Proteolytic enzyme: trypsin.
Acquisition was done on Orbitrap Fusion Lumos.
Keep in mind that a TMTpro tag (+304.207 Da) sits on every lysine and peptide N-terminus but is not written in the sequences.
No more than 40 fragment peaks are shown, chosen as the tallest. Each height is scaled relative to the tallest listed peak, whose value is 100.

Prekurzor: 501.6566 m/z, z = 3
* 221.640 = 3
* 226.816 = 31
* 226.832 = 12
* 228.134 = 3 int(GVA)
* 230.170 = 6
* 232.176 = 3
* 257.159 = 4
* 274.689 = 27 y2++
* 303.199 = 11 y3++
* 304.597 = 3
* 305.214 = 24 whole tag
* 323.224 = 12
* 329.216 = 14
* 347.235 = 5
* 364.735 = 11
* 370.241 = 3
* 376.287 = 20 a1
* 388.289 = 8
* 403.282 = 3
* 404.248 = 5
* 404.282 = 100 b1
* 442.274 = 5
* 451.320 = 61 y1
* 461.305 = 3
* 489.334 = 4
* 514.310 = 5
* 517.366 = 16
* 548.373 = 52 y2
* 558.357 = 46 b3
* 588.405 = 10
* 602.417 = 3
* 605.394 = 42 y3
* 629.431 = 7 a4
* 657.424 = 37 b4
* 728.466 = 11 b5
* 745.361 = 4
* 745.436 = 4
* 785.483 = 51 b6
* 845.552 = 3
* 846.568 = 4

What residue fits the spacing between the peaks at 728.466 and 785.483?
The gap amounts to 57.017; the matching residue is glycine (G) at residue mass 57.021.

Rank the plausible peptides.
VPGVAGIGPK (prob. 99%)

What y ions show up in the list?
y1, y2 and y3.

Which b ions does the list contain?
b1, b3, b4, b5 and b6.

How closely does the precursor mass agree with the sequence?
Theoretical m/z 501.6565; mass error +0.2 ppm.

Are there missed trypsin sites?
Zero missed sites.